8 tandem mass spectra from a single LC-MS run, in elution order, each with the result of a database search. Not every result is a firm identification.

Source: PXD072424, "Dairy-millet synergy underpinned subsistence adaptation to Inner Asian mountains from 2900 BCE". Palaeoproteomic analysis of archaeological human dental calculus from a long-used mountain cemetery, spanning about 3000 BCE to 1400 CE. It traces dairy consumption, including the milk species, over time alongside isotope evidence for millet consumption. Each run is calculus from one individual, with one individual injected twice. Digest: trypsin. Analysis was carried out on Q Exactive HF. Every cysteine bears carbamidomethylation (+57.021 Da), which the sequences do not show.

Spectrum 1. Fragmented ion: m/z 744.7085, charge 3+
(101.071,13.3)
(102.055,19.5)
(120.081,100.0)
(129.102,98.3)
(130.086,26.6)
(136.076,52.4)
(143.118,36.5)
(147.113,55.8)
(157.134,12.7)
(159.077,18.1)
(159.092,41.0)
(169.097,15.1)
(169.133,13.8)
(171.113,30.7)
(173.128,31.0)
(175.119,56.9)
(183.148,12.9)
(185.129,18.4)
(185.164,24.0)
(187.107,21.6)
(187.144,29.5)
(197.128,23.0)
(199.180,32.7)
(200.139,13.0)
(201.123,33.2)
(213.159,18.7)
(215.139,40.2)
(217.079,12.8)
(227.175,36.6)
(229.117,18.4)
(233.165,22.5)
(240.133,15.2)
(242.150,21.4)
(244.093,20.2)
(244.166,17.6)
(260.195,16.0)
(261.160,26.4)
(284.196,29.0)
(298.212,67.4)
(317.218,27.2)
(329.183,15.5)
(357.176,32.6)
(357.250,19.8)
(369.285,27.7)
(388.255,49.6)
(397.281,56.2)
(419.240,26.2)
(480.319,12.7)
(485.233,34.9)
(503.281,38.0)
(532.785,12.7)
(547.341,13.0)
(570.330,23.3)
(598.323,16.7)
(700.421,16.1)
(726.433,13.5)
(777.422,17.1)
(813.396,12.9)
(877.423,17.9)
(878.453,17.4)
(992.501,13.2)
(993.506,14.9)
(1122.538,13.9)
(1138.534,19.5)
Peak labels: 120.081 (immonium F), 175.119 (y1), 159.092 (immonium W), 143.118 (a2), 171.113 (b2), 419.240 (y3), 102.055 (immonium E), 777.422 (y6), 993.506 (y8), 1122.538 (y9), 101.071 (immonium Q), 547.341 (y4)
Peptide candidates:
* GIWEHQFLVQ[Deamidated]N[Deamidated]TTEKPFR	low, 60%

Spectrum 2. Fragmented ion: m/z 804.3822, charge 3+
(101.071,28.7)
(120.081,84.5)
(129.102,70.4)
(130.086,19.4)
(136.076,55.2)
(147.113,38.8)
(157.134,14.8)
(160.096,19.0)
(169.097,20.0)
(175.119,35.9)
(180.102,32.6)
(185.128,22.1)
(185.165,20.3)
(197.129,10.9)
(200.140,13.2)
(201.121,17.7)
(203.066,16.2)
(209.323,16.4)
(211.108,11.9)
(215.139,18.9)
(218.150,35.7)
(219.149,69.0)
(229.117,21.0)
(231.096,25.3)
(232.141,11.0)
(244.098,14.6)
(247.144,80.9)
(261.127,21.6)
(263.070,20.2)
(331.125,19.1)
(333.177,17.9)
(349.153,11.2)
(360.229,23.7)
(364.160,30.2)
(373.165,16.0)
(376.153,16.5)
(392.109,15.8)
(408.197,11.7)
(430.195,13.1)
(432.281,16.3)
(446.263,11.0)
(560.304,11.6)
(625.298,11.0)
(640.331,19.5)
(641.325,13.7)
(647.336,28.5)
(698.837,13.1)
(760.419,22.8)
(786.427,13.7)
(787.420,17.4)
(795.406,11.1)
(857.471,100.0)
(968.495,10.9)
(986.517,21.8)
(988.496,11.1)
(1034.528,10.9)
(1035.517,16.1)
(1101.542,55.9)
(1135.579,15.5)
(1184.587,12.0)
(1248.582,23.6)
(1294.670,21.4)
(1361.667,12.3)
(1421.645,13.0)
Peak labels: 120.081 (immonium F), 136.076 (immonium Y), 175.119 (y1), 101.071 (immonium Q), 331.125 (b3), 203.066 (b2), 430.195 (b4), 1421.645 (y12), 232.141 (y2), 625.298 (y10^2)
Peptide candidates:
* SDQVYGQIVGN[Deamidated]DHYNEVFIGR	low, 50%

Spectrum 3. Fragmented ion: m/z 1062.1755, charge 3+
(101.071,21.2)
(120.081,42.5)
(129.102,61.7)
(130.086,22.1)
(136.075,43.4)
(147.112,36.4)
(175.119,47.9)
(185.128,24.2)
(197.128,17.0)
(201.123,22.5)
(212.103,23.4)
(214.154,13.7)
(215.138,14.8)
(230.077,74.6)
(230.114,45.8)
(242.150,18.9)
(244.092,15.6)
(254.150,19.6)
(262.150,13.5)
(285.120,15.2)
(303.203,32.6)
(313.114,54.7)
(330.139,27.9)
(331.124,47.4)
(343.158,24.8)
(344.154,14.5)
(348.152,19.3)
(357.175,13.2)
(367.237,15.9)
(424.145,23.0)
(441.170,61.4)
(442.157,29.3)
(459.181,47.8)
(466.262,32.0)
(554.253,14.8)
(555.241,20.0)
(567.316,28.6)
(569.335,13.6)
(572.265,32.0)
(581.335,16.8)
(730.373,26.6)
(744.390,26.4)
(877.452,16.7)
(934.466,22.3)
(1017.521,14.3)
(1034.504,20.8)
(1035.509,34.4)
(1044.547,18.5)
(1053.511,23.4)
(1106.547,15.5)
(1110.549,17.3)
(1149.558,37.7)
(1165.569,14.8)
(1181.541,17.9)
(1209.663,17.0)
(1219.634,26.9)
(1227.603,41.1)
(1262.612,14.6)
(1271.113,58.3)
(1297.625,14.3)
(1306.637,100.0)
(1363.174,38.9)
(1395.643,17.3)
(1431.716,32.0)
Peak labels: 1306.637 (y24^2), 230.077 (b2), 129.102 (y1-H2O), 441.170 (b4-H2O), 1271.113 (y23^2), 313.114 (b3-H2O), 459.181 (b4), 331.124 (b3), 230.114 (int. TQ), 136.075 (immonium Y), 120.081 (immonium F), 1227.603 (y22^2), 1363.174 (y25^2), 1149.558 (y20^2), 147.112 (y1), 1035.509 (y9), 303.203 (y3), 1431.716 (y13), 466.262 (y4), 572.265 (b5), 442.157 (b4-NH3), 567.316 (y5), 1219.634 (y11), 730.373 (y6), 185.128 (int. IA), 212.103 (int. TQ-H2O), 201.123 (int. VT), 934.466 (y8), 130.086 (y1-NH3), 101.071 (immonium Q), 1034.504 (y18^2), 555.241 (b5-NH3), 242.150 (int. QI), 877.452 (y7), 1106.547 (y10), 554.253 (b5-H2O), 1262.612 (y23-NH3^2), 344.154 (int. NTQ), 1017.521 (y9-H2O), 1297.625 (y24-H2O^2), 214.154 (int. QI-CO), 357.175 (y6-NH3^2)
Peptide candidates:
* N[Deamidated]NTQIASGVTETTYRDPDLATGFYTYGVK as its M+1 isotope	fairly high, 90%

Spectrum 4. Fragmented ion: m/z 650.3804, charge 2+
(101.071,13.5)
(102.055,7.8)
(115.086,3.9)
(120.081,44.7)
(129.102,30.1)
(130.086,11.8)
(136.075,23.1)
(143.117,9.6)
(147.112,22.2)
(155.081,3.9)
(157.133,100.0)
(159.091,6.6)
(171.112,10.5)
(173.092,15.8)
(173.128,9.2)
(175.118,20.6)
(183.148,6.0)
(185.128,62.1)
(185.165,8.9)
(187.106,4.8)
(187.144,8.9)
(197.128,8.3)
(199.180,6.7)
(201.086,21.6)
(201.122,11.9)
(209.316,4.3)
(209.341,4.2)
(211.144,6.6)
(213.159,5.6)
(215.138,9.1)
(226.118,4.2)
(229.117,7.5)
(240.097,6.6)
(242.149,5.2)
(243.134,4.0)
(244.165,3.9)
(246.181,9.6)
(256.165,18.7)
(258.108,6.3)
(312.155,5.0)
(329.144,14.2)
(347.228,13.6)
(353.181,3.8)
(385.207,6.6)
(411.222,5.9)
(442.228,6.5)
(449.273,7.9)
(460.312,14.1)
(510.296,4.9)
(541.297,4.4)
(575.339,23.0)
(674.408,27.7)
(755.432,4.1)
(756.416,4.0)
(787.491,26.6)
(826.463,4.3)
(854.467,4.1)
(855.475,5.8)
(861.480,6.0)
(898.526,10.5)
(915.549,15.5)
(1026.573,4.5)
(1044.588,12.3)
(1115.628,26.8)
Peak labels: 157.133 (a2), 185.128 (b2), 129.102 (y1-H2O), 674.408 (y6), 1115.628 (y10), 787.491 (y7), 575.339 (y5), 147.112 (y1), 201.086 (int. AE), 256.165 (b3), 173.092 (int. AE-CO), 915.549 (y8), 329.144 (int. AEQ), 460.312 (y4), 347.228 (y3), 101.071 (immonium Q), 1044.588 (y9), 201.122 (int. TV), 130.086 (y1-NH3), 898.526 (y8-NH3), 246.181 (y2), 173.128 (int. TV-CO), 215.138 (int. LT), 187.144 (int. LT-CO), 185.165 (int. LV-CO), 197.128 (int. LT-H2O), 449.273 (y8-H2O^2), 102.055 (immonium E), 229.117 (int. N[Deamidated]L), 385.207 (b4), 240.097 (int. EQ-H2O), 442.228 (int. IAEQ), 258.108 (int. EQ), 213.159 (int. LV), 242.149 (int. QL), 1026.573 (y9-H2O)
Peptide candidates:
* AIAEQLVN[Deamidated]LTVK	high, 99%

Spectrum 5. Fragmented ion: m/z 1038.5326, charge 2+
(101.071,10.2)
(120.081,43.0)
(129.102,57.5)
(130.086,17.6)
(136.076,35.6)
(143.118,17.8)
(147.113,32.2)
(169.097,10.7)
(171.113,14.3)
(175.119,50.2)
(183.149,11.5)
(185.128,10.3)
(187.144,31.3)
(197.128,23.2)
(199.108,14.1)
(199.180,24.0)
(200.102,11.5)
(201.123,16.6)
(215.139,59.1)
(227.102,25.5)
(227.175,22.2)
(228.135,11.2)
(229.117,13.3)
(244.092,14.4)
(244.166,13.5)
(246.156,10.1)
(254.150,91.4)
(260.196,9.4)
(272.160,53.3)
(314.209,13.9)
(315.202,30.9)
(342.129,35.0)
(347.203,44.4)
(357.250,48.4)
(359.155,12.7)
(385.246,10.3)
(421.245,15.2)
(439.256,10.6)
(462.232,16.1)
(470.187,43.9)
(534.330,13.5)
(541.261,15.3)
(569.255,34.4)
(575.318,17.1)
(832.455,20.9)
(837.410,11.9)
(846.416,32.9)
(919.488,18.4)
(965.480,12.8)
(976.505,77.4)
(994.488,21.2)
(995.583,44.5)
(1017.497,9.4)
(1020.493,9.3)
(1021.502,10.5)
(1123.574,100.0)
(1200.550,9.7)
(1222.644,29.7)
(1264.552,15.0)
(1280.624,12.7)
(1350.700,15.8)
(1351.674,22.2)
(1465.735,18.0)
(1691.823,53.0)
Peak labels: 1123.574 (y11), 254.150 (b3-H2O), 976.505 (y10), 215.139 (b2), 272.160 (b3), 1691.823 (y16), 175.119 (y1), 357.250 (a4), 347.203 (y3), 470.187 (int. PEN[Deamidated]Q), 120.081 (immonium F), 342.129 (int. PEN[Deamidated]), 569.255 (int. PEN[Deamidated]QV), 846.416 (y16^2), 187.144 (a2), 1222.644 (y12), 227.102 (int. PE), 197.128 (b2-H2O), 832.455 (y8), 919.488 (y9), 1465.735 (y14), 143.118 (int. GL-CO), 575.318 (y5), 201.123 (int. TV), 462.232 (y4), 1350.700 (y13), 244.092 (int. N[Deamidated]Q), 171.113 (int. GL), 199.108 (int. PE-CO), 314.209 (int. TVL), 244.166 (a3), 229.117 (int. LD), 228.135 (int. QV), 385.246 (b4), 101.071 (immonium Q), 246.156 (y2)
Peptide candidates:
* ITGLPEN[Deamidated]QVFGSGTVLDTAR	medium, 75%
* ITGLPENQ[Deamidated]VFGSGTVLDTAR	very low, 25%

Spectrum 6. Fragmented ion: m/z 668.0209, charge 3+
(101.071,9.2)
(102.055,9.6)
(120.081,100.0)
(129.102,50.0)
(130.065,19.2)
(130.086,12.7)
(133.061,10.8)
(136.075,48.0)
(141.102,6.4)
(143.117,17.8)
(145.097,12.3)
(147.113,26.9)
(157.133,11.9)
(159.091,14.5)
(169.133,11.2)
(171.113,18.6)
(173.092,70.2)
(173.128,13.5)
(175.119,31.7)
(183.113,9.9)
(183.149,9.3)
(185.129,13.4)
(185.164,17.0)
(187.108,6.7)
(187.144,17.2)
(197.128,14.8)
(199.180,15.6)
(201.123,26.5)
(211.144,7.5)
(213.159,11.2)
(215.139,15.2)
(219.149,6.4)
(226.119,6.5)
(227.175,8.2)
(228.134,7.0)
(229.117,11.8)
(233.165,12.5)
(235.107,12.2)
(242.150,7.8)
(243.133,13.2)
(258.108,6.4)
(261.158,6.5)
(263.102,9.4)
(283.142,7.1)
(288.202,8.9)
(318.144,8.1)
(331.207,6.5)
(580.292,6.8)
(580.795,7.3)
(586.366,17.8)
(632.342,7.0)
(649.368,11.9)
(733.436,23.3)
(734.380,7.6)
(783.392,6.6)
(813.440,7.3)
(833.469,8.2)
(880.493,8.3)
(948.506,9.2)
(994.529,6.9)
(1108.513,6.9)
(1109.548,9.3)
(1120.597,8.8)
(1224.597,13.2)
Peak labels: 120.081 (immonium F), 129.102 (y1-H2O), 147.113 (y1), 171.113 (b2), 143.117 (a2), 197.128 (y3^2), 130.086 (y1-NH3), 649.368 (y5), 102.055 (immonium E), 948.506 (y8), 101.071 (immonium Q), 1120.597 (y10), 632.342 (y5-NH3), 783.392 (b8), 261.158 (y4^2), 258.108 (int. AN[Deamidated]A)
Peptide candidates:
* VAEDIASPVTAN[Deamidated]AIQQFVK	medium, 80%

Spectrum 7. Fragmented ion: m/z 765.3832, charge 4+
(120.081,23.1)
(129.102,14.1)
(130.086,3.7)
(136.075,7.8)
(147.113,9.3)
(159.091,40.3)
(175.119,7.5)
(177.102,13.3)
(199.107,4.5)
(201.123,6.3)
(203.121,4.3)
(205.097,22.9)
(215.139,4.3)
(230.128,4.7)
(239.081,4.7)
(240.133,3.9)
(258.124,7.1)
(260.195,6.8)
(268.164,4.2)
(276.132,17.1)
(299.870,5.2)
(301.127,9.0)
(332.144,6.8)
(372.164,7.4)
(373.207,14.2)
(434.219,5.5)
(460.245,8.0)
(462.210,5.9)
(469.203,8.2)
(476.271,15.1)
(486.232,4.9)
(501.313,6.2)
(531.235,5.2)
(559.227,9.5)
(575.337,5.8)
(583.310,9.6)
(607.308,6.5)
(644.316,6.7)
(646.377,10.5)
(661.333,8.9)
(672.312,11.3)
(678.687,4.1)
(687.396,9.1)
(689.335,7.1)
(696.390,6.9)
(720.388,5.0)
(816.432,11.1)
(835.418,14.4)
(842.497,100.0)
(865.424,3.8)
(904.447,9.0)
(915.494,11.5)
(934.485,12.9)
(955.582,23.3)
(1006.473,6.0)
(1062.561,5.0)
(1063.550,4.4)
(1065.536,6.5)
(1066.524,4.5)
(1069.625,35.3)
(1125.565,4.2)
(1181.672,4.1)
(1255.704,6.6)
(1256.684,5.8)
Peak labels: 120.081 (immonium F), 835.418 (y7), 373.207 (y3), 129.102 (y1-H2O), 934.485 (y8), 147.113 (y1), 904.447 (b15^2), 661.333 (b5), 607.308 (y5), 1065.536 (b9), 1006.473 (b17^2), 720.388 (y6), 865.424 (b7), 130.086 (y1-NH3)
Peptide candidates:
* FRIEDGFSLKEQLQ[Deamidated]DM[Oxidation]GLVDLFSPEK	low, 45%
* FRIEDGFSLKEQ[Deamidated]LQDM[Oxidation]GLVDLFSPEK	low, 40%

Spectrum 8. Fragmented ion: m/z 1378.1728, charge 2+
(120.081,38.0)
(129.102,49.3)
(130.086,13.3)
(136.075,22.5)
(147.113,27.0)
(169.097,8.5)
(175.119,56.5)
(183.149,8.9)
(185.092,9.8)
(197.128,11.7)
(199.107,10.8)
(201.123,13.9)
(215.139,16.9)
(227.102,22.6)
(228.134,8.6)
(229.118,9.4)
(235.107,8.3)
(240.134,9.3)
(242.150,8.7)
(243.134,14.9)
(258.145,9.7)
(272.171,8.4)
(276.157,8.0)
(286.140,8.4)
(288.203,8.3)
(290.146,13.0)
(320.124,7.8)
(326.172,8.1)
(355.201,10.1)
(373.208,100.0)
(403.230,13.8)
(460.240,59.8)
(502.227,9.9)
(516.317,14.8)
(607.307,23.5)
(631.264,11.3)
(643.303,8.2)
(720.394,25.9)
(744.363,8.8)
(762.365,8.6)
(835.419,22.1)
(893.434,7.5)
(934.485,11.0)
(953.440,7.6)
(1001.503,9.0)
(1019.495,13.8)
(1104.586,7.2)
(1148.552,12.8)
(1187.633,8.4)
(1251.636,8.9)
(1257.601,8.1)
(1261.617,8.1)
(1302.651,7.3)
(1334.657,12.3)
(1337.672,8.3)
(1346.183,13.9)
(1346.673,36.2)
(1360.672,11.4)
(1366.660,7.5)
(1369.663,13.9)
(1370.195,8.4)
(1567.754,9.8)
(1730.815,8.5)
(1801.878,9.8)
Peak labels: 373.208 (y3), 460.240 (y4), 129.102 (y1-H2O), 120.081 (immonium F), 147.113 (y1), 720.394 (y6), 607.307 (y5), 227.102 (int. PE), 835.419 (y7), 215.139 (a2), 243.134 (b2), 201.123 (int. SL), 1369.663 (parent-NH3^2), 1019.495 (b9), 130.086 (y1-NH3), 1148.552 (b10), 631.264 (b6-H2O), 934.485 (y8), 199.107 (int. PE-CO), 355.201 (y3-H2O), 185.092 (int. SP), 1801.878 (y16-CH4SO), 258.145 (y2-H2O), 229.118 (int. DL), 1001.503 (b9-H2O), 1251.636 (y11), 744.363 (b7-H2O), 242.150 (int. LQ), 762.365 (b7), 1187.633 (y11-CH4SO), 235.107 (int. FS), 1261.617 (b11), 276.157 (y2), 320.124 (int. DGF), 1366.660 (y12), 1302.651 (y12-CH4SO), 1104.586 (y10)
Peptide candidates:
* IEDGFSLKEQ[Deamidated]LQDM[Oxidation]GLVDLFSPEK	fairly high, 95%